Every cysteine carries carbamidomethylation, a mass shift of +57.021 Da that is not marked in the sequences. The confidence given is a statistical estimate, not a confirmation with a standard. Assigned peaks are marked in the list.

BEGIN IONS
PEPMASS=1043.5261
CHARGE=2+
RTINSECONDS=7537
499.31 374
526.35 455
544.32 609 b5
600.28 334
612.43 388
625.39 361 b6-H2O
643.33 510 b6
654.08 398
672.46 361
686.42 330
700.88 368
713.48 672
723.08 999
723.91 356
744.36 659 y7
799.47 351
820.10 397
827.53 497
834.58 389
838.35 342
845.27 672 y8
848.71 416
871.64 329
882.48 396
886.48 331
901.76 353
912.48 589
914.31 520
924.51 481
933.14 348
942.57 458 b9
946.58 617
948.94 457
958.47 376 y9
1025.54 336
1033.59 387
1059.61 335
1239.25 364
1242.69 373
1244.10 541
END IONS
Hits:
#1 VEESVVNQGWITLQEAGIN	0.45

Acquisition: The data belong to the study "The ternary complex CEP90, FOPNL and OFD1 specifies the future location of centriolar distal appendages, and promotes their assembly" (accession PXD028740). The sample is from Homo sapiens. Experimental condition: strain: HEK293 Flp-In T-REx; material: centrosome-nucleus complexes; extract: streptavidin pull-down (BioID). Digest: trypsin. How were the spectra acquired? On Orbitrap Fusion, using CID. Fragment tolerance: 0.5 m/z.